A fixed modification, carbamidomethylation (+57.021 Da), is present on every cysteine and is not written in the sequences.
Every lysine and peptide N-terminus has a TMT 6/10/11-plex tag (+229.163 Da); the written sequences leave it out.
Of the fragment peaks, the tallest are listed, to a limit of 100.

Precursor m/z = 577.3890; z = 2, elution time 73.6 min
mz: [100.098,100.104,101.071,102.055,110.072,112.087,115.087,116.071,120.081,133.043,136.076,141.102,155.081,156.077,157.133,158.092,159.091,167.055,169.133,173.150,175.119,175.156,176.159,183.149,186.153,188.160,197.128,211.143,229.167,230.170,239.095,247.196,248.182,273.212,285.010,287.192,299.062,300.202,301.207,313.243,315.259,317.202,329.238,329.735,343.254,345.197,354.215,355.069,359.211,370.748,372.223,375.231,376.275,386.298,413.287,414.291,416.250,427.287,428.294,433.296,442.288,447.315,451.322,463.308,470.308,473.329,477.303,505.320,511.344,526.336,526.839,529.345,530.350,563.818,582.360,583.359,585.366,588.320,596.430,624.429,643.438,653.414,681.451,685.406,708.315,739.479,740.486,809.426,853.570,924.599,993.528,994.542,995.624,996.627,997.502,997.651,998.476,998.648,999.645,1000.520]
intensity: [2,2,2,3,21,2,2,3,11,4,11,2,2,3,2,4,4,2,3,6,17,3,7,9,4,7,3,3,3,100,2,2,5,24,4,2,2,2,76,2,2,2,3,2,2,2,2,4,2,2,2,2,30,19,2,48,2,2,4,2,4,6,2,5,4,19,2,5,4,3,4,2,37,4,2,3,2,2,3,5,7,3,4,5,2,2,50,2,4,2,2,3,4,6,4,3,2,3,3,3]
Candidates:
#1 AIPIGPK	98%
Modifications: only the fixed ones
Formula: C49[13C]8H98N10[15N]2O12
Calculated monoisotopic mass: 1152.7636 Da
Precursor mass error: -0.2 ppm
Matched intensity: 61%
Source protein: Complement factor H (CFH, A0A8C0S2A6)
Residues: 1003-1009
Precursor neutral mass: 1152.763 Da
Peaks accounted for:
155.081,internal GP
183.149,internal IP-CO
211.143,internal IP
230.170,intact tag
273.212,a_1
301.207,b_1
370.748,y_5(2+)
376.275,y_1
386.298,a_2
414.291,b_2
427.287,y_6(2+)
473.329,y_2
511.344,b_3
530.350,y_3
596.430,a_4
624.429,b_4
643.438,y_4
681.451,b_5
740.486,y_5
853.570,y_6

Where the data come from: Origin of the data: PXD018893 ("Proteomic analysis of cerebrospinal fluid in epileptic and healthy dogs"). The sample comes from Canis lupus familiaris. Cerebrospinal fluid proteomes of healthy dogs, dogs with idiopathic epilepsy with or without antiepileptic medication, and dogs with seizures due to structural brain abnormalities were compared. Individual samples were TMT-labelled and multiplexed with a pooled internal standard. Recorded for this sample: material: cerebrospinal fluid. The peptides result from digestion with trypsin. Recorded on Q Exactive Plus.